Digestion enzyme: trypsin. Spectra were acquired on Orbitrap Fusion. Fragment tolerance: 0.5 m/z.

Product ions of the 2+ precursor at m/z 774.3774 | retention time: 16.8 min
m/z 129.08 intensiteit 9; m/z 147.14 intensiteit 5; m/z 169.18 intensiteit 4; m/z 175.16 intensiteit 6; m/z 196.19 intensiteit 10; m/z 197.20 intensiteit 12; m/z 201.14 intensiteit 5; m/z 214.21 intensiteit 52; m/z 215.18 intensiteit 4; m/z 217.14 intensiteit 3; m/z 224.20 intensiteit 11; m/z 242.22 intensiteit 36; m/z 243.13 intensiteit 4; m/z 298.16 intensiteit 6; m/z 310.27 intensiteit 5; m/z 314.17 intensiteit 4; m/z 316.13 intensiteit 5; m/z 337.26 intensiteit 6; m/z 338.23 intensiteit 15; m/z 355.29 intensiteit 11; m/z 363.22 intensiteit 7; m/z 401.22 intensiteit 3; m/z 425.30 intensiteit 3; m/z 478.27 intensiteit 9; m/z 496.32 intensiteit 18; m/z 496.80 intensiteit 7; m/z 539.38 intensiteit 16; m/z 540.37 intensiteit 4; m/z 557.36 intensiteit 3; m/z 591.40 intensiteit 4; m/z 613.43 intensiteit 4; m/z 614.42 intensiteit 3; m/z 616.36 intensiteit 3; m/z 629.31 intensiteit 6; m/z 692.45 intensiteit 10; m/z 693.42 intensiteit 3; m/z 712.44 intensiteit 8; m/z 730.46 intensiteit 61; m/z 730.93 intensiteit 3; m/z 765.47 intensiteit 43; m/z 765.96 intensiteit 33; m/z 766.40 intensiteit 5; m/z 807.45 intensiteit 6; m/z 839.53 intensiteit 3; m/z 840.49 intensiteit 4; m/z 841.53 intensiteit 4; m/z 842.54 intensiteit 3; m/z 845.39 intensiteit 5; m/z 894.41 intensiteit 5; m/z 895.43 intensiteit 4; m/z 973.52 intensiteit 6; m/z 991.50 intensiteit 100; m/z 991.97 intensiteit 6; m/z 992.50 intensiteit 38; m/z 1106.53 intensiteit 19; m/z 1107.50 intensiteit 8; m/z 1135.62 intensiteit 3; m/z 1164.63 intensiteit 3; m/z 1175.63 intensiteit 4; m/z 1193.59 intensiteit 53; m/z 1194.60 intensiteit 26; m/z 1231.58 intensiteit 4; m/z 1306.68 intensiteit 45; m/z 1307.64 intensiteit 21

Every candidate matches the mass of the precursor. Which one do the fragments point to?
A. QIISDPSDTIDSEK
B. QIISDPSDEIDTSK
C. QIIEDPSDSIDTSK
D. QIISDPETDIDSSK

A = QIISDPSDTIDSEK. Matched b and y ions by option: 15 for A, 12 for B, 6 for C and 11 for D.

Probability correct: 99%
Peak labels:
y1-H2O 129.08
y1 147.14
a2 214.21
b2-H2O 224.20
b2 242.22
b3-H2O 337.26
b3-NH3 338.23
b3 355.29
y3 363.22
b4-NH3 425.30
y4 478.27
y9++ 496.32
b5-H2O 539.38
b5 557.36
y5 591.40
y6 692.45
y6 isotope 693.42
precursor-H2O++ 765.47
y7 807.45
b8-NH3 839.53
y8 894.41
y8 isotope 895.43
y9-H2O 973.52
y9 991.50
y10 1106.53
y10 isotope 1107.50
y11-H2O 1175.63
y11 1193.59
y11 isotope 1194.60
y12 1306.68
y12 isotope 1307.64